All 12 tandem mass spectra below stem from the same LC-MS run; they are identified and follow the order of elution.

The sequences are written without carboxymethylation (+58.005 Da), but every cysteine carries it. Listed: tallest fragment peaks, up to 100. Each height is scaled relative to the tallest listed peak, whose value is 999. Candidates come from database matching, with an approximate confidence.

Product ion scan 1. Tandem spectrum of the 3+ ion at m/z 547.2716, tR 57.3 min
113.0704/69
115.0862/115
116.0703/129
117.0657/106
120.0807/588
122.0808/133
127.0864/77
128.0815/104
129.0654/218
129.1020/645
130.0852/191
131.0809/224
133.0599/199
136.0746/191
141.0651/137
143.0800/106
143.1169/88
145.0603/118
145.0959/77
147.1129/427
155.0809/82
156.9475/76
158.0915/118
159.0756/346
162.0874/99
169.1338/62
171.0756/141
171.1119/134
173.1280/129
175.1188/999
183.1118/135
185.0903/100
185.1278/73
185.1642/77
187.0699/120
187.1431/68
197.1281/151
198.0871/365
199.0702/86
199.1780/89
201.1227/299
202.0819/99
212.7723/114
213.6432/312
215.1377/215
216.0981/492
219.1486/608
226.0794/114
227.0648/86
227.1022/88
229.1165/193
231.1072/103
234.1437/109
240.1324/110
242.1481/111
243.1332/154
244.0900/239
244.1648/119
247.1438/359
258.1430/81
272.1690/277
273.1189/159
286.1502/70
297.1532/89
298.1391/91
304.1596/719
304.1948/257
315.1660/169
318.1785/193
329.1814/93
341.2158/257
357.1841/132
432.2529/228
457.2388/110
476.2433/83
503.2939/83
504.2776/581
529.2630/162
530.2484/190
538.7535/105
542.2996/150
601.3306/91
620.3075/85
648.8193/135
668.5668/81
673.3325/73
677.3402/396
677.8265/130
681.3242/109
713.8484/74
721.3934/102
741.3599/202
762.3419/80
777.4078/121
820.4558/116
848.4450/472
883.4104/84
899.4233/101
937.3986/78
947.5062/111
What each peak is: 175.1188 -> y1, 216.0981 -> b3, 677.3402 -> y14 2+, 198.0871 -> b3-H2O, 159.0756 -> b2, 131.0809 -> a2, 741.3599 -> b9, 273.1189 -> int(SGAG), 542.2996 -> y6, 141.0651 -> b2-H2O, 648.8193 -> y13 2+, 357.1841 -> y4-NH3, 158.0915 -> y1-NH3, 899.4233 -> y9, 297.1532 -> int(PAGA), 620.3075 -> y12 2+, 673.3325 -> y7
ID: ASGAGGPSRPEMPAGAAR, 99%

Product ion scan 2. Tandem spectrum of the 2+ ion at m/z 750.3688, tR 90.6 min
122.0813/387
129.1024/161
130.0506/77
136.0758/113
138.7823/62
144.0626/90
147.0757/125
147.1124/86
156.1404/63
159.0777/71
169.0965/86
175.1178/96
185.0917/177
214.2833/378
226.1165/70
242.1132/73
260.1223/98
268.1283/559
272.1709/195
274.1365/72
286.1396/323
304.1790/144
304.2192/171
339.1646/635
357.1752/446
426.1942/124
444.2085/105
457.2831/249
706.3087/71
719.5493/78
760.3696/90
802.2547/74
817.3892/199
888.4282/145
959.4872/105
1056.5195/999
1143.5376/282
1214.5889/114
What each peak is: 1056.5195 -> y11, 339.1646 -> b4-H2O, 268.1283 -> b3-H2O, 357.1752 -> b4, 286.1396 -> b3, 1143.5376 -> y12, 457.2831 -> y4, 817.3892 -> y8, 272.1709 -> y2, 185.0917 -> b2, 888.4282 -> y9, 426.1942 -> b5-H2O, 1214.5889 -> y13, 959.4872 -> y10, 444.2085 -> b5, 260.1223 -> int(TAS), 175.1178 -> y1, 760.3696 -> y7, 169.0965 -> int(PA), 242.1132 -> int(TAS-H2O)
ID: [Acetyl]-AATASPAAGGMDGKPR, 99%

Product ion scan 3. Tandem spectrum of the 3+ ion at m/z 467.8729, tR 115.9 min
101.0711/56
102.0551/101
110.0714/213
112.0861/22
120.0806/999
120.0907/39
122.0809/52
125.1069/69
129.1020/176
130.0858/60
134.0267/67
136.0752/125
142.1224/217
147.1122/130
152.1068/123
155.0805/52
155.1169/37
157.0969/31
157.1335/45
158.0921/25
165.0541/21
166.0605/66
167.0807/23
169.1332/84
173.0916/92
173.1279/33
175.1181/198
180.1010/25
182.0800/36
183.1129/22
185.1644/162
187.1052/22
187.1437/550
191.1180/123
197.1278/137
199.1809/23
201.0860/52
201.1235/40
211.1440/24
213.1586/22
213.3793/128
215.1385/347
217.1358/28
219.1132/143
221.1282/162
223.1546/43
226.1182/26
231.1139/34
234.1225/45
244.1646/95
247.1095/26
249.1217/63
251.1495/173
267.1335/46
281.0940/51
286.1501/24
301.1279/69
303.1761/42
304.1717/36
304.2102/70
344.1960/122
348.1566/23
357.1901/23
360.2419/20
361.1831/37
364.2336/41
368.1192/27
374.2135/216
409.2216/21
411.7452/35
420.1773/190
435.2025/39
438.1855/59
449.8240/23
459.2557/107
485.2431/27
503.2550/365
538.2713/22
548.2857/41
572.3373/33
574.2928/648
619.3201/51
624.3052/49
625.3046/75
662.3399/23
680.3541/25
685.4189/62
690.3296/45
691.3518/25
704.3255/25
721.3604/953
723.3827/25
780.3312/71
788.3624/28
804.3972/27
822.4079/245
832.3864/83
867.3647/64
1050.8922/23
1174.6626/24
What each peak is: 110.0714 -> immonium H, 175.1181 -> y1, 420.1773 -> b3-H2O, 136.0752 -> immonium Y, 780.3312 -> y6, 301.1279 -> b2, 867.3647 -> y7, 438.1855 -> b3, 619.3201 -> y5, 548.2857 -> y4, 435.2025 -> y3, 158.0921 -> y1-NH3, 112.0861 -> immonium R-NH3
ID: HYHPSCALCVR, 90%
Likely co-fragmented peptide: LTFAEAQR, 2+, precursor 468.25. Ions: 215.1385 -> b2, 303.1761 -> y2, 374.2135 -> y3, 503.2550 -> y4, 574.2928 -> y5, 721.3604 -> y6, 822.4079 -> y7

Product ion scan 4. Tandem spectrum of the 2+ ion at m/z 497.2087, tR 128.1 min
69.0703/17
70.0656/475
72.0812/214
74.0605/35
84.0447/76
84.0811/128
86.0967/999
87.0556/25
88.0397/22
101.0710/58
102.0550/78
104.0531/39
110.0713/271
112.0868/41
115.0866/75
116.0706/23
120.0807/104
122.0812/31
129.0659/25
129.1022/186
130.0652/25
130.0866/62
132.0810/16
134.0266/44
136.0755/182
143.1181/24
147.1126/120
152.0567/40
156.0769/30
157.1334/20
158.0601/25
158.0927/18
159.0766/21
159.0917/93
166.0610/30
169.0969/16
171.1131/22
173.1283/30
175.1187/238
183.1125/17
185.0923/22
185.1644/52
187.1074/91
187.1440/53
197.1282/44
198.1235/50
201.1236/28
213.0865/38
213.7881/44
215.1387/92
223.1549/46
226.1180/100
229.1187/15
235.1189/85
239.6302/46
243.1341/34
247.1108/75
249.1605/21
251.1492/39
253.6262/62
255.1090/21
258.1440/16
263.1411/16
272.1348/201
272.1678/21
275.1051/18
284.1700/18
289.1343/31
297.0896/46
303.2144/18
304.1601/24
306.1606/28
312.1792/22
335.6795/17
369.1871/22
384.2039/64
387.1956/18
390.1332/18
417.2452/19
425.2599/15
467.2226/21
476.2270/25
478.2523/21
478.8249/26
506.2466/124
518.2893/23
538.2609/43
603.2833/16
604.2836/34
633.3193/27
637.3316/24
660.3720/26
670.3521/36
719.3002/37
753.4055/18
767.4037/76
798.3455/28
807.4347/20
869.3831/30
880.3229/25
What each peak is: 86.0967 -> immonium L/I, 175.1187 -> y1, 272.1348 -> y2-H2O, 159.0917 -> immonium W, 84.0447 -> immonium Q-NH3, 247.1108 -> a2, 101.0710 -> immonium Q, 112.0868 -> immonium R-NH3, 604.2836 -> y4, 880.3229 -> y6, 476.2270 -> y3, 88.0397 -> immonium D, 275.1051 -> b2, 390.1332 -> b3, 158.0927 -> y1-NH3
ID: ICDQWDR, 95%
Likely co-fragmented peptide: RDPHLACVAYER, 3+, precursor 496.57. Ions: 304.1601 -> y2, 369.1871 -> b3, 467.2226 -> y3, 506.2466 -> b4, 538.2609 -> y4, 637.3316 -> y5, 798.3455 -> y6, 869.3831 -> y7

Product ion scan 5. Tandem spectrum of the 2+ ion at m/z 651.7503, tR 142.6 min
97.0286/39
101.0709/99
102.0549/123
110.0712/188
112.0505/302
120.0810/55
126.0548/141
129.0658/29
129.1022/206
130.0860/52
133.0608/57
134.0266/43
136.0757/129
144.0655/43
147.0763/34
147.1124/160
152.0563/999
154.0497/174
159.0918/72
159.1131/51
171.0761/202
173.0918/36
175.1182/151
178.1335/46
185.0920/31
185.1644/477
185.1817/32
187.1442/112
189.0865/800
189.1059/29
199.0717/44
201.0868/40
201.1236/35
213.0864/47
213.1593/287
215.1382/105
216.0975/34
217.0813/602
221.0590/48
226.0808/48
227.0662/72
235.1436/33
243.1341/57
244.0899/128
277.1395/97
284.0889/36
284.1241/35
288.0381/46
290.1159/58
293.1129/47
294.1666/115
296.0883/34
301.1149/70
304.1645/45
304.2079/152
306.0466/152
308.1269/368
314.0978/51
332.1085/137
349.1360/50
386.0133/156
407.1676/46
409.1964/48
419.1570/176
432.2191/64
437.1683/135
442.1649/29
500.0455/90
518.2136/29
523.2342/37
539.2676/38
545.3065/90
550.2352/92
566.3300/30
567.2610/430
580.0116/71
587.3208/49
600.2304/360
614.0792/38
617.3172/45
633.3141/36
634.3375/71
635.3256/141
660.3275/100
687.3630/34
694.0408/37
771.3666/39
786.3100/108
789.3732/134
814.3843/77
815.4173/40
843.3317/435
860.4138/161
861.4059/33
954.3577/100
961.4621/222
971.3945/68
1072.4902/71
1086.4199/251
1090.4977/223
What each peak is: 189.0865 -> a2, 217.0813 -> b2, 843.3317 -> y6, 308.1269 -> y2, 600.2304 -> y4, 1086.4199 -> y8, 129.1022 -> y1-H2O, 419.1570 -> y3-H2O, 147.1124 -> y1, 332.1085 -> b3, 437.1683 -> y3, 136.0757 -> immonium Y, 102.0549 -> immonium E, 786.3100 -> y5, 954.3577 -> y7-NH3, 101.0709 -> immonium Q, 159.0918 -> immonium W, 301.1149 -> int(DQG), 971.3945 -> y7, 290.1159 -> y2-H2O, 130.0860 -> y1-NH3, 314.0978 -> b3-H2O, 407.1676 -> int(GWY), 199.0717 -> b2-H2O
ID: SEDQGWYECK, 99%

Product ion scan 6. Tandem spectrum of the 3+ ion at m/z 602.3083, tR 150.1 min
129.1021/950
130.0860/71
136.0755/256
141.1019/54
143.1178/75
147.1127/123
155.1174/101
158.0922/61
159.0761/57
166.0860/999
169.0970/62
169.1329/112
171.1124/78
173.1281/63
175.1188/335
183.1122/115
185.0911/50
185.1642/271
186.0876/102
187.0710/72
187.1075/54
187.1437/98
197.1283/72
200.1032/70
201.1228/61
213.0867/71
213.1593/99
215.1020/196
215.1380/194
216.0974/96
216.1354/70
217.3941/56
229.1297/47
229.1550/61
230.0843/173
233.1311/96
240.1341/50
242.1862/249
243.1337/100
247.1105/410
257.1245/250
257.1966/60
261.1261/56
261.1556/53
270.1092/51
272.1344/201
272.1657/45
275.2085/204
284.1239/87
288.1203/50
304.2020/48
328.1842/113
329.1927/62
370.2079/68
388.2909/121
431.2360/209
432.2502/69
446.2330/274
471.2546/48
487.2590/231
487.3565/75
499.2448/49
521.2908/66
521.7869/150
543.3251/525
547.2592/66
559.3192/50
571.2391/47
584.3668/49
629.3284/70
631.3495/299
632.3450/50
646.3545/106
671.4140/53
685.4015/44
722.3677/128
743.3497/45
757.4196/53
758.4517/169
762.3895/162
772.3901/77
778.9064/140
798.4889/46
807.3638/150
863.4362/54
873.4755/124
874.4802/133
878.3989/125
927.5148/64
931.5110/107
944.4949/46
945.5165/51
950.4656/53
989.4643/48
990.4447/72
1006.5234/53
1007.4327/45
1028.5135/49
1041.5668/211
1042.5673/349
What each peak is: 175.1188 -> y1, 446.2330 -> y4, 807.3638 -> y7, 878.3989 -> y8, 646.3545 -> y6, 772.3901 -> b14 2+, 629.3284 -> y6-NH3, 927.5148 -> b8, 158.0922 -> y1-NH3, 559.3192 -> y5, 798.4889 -> b7, 1007.4327 -> y9, 685.4015 -> b6
ID: KRVETALEACSLPSSR, 90%

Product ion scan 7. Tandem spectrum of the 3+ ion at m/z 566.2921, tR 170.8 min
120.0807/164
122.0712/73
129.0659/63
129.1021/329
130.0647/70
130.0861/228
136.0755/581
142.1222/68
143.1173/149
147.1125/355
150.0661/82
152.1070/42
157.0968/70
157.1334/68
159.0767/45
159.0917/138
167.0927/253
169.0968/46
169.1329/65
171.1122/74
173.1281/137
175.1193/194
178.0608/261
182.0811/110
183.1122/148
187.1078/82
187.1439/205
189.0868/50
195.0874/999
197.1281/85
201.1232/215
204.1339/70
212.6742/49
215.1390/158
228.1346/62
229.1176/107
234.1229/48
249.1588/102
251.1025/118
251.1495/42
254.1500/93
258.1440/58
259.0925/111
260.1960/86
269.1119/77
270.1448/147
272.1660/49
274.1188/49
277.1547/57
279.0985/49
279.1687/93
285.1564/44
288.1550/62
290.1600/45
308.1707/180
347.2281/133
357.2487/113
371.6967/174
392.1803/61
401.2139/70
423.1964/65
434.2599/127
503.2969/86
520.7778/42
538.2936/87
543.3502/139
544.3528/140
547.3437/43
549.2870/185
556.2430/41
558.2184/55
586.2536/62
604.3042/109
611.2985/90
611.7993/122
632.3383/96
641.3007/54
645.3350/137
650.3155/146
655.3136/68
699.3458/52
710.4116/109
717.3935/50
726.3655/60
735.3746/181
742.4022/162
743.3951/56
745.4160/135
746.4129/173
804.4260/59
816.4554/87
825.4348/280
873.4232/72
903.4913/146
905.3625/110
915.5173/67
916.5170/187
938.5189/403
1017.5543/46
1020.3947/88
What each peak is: 175.1193 -> y1, 735.3746 -> y14 2+, 650.3155 -> y12 2+, 903.4913 -> y8, 745.4160 -> y6, 632.3383 -> y5, 816.4554 -> y7, 503.2969 -> y4, 129.0659 -> b2, 228.1346 -> b3, 726.3655 -> y14-H2O 2+, 641.3007 -> b14 2+, 285.1564 -> b4, 520.7778 -> y9 2+
ID: GAVGLSGDHSALESQIR, 90%
Likely co-fragmented peptide: GHLDYLSSLK, 2+, precursor 566.81. Ions: 147.1125 -> y1, 195.0874 -> b2, 260.1960 -> y2, 308.1707 -> b3, 347.2281 -> y3, 423.1964 -> b4, 434.2599 -> y4, 547.3437 -> y5, 699.3458 -> b6, 710.4116 -> y6, 825.4348 -> y7, 938.5189 -> y8

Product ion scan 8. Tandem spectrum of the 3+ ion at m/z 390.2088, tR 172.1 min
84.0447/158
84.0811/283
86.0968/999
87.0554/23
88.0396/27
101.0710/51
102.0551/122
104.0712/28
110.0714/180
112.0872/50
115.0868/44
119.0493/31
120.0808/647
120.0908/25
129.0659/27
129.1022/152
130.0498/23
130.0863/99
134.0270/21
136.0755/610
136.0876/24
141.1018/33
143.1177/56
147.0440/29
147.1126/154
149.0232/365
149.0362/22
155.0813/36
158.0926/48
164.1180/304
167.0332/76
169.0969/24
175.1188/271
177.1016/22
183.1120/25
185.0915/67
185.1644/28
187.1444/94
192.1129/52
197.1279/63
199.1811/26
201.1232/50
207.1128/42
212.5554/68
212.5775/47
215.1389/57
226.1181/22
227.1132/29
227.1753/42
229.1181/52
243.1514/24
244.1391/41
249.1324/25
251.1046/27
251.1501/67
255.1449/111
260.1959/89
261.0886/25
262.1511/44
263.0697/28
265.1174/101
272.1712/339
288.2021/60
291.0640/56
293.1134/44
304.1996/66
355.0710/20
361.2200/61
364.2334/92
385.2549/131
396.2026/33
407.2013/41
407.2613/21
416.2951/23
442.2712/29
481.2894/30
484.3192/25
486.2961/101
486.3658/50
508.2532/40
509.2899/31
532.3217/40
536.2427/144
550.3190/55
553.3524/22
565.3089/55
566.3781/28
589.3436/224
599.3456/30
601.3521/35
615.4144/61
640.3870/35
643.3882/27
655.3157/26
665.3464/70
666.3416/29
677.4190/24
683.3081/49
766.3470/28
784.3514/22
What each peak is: 86.0968 -> immonium L/I, 120.0808 -> immonium F, 136.0755 -> immonium Y, 272.1712 -> y2, 175.1188 -> y1, 84.0447 -> immonium E-H2O, 536.2427 -> b4, 385.2549 -> y3, 102.0551 -> immonium E, 255.1449 -> y2-NH3, 486.2961 -> y4, 265.1174 -> int(YE-CO), 187.1444 -> int(TL-CO), 197.1279 -> int(TL-H2O), 215.1389 -> int(TL), 112.0872 -> immonium R-NH3, 683.3081 -> b5, 158.0926 -> y1-NH3, 293.1134 -> int(YE), 407.2013 -> b3, 244.1391 -> b2, 227.1132 -> b2-NH3, 766.3470 -> b6-H2O, 655.3157 -> a5, 784.3514 -> b6
ID: SRYEFTLPR, 99%

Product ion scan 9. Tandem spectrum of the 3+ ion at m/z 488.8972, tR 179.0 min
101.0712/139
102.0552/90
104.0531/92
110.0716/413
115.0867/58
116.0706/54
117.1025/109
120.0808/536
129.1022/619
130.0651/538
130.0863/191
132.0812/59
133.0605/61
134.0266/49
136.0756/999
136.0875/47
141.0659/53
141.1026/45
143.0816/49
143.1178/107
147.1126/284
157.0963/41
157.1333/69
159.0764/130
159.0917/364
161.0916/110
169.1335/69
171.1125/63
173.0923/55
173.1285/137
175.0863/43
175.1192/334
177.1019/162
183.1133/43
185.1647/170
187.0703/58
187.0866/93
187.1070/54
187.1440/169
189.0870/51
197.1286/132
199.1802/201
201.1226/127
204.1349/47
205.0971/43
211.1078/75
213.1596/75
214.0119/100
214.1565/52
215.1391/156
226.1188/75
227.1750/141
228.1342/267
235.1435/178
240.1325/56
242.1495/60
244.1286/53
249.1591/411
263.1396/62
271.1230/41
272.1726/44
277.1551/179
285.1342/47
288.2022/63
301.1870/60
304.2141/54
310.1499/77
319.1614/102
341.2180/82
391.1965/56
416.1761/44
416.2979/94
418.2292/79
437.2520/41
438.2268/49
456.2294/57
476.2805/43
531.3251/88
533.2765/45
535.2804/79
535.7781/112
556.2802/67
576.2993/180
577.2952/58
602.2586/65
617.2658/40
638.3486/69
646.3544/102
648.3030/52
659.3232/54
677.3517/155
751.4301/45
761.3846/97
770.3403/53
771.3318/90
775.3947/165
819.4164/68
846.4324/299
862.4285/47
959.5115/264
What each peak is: 129.1022 -> y1-H2O, 159.0917 -> immonium W, 147.1126 -> y1, 130.0863 -> y1-NH3, 576.2993 -> y6, 677.3517 -> y7, 319.1614 -> y3, 418.2292 -> y4, 226.1188 -> b2-H2O, 602.2586 -> b5, 244.1286 -> b2, 416.1761 -> b4
ID: KDGDWWTGTVGDK, 90%

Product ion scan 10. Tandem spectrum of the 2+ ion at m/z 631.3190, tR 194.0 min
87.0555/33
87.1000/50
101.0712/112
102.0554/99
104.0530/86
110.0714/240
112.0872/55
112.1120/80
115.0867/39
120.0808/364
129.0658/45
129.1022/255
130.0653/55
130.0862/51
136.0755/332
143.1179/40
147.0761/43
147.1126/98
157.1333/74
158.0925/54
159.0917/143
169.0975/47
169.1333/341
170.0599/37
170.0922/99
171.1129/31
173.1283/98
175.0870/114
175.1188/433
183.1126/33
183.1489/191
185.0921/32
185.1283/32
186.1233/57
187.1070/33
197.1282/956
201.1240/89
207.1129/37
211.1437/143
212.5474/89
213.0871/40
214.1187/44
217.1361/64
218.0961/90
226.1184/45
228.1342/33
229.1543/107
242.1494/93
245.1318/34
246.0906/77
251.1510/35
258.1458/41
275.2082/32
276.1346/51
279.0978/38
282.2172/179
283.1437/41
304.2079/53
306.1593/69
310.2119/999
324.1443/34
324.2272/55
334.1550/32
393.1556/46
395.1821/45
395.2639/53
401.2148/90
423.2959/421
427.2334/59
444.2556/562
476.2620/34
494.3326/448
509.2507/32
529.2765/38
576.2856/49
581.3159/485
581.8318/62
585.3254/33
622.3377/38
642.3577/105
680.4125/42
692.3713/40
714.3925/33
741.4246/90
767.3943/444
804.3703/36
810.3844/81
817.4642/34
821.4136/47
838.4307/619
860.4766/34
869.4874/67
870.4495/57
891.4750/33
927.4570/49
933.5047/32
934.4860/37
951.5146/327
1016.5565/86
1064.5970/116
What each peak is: 175.1188 -> y1, 120.0808 -> immonium F, 101.0712 -> immonium Q, 642.3577 -> y5, 102.0554 -> immonium E, 218.0961 -> a2, 401.2148 -> y3, 741.4246 -> y6, 104.0530 -> immonium M, 1016.5565 -> y8, 246.0906 -> b2, 869.4874 -> y7, 112.0872 -> immonium R-NH3, 158.0925 -> y1-NH3, 393.1556 -> b3, 529.2765 -> y4, 87.0555 -> a1
ID: NMFQVIQPER, 90%

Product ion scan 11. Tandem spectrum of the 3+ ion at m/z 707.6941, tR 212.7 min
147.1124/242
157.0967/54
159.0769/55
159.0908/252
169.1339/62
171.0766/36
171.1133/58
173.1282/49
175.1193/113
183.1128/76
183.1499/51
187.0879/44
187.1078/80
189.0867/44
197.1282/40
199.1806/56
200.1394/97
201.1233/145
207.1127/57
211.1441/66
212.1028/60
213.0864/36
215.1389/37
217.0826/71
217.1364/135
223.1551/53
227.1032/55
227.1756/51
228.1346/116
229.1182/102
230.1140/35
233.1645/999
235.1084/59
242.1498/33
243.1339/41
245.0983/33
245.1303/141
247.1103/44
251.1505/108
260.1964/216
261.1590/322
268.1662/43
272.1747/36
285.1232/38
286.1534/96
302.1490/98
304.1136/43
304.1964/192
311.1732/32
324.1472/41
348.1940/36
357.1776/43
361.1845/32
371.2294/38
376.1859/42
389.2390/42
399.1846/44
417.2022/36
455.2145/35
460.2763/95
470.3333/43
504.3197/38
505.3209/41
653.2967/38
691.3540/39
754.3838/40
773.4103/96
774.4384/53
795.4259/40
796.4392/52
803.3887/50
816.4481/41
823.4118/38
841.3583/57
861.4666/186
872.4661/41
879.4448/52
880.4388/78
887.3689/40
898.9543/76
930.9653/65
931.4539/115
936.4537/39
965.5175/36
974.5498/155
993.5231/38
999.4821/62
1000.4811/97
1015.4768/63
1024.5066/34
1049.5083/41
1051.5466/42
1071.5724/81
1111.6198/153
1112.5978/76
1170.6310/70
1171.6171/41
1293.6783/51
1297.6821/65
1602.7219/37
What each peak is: 233.1645 -> a2, 261.1590 -> b2, 159.0908 -> immonium W, 147.1124 -> y1, 260.1964 -> y2, 861.4666 -> y8, 974.5498 -> y9, 1111.6198 -> y10, 460.2763 -> y4, 930.9653 -> y16 2+, 1297.6821 -> y11, 774.4384 -> y7, 304.1136 -> int(SES), 389.2390 -> y3, 371.2294 -> y3-H2O, 348.1940 -> b3
ID: FLSESLM[Oxidation]WHISSQVAELK, 99%

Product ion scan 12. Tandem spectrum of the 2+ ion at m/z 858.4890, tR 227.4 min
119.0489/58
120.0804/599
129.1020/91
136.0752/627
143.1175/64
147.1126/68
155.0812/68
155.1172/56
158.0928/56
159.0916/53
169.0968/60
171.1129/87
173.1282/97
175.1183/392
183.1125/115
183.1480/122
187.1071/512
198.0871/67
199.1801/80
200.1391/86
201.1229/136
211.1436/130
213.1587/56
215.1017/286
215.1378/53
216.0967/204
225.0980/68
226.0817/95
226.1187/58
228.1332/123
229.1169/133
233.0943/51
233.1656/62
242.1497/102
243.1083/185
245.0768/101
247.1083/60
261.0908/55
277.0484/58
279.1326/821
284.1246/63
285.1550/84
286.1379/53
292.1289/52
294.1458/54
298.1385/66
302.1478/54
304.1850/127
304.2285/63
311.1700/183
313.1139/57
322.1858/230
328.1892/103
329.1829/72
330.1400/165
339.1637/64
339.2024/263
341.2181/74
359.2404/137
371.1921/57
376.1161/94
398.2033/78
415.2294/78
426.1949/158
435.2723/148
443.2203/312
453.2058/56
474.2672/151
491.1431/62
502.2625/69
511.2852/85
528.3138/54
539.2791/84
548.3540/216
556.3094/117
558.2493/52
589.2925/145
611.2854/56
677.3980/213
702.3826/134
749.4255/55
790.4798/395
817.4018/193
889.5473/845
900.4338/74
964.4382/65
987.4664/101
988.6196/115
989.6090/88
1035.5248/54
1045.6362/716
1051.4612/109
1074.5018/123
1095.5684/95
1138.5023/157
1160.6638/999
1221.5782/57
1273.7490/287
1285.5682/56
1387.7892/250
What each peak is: 1160.6638 -> y10, 889.5473 -> y7, 1045.6362 -> y9, 120.0804 -> immonium F, 790.4798 -> y6, 175.1183 -> y1, 443.2203 -> b4, 1273.7490 -> y11, 1387.7892 -> y12, 322.1858 -> y2, 548.3540 -> y4, 677.3980 -> y5, 216.0967 -> int(SQ), 243.1083 -> int(QN), 311.1700 -> b3-H2O, 330.1400 -> int(SQN), 426.1949 -> b4-NH3, 435.2723 -> y3, 201.1229 -> b2, 229.1169 -> int(LD), 228.1332 -> int(NL), 556.3094 -> b5, 183.1125 -> b2-H2O, 988.6196 -> y8, 173.1282 -> a2, 200.1391 -> int(NL-CO), 539.2791 -> b5-NH3, 415.2294 -> a4, 329.1829 -> b3, 198.0871 -> int(SQ-H2O), 371.1921 -> int(DGVV), 158.0928 -> y1-NH3, 213.1587 -> int(VI), 749.4255 -> y13-H2O 2+, 528.3138 -> a5, 286.1379 -> int(LDG)
ID: LSQNLDGVVIELLFR, 99%

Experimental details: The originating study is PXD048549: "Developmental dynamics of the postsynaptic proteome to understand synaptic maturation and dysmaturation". The study's record names Callithrix jacchus and Mus musculus. Sample details: health: normal; time: adult; extract: postsynaptic density fraction. Enzymatic digestion was performed using trypsin. MS2 spectra: HCD, acquired on Q Exactive HF-X.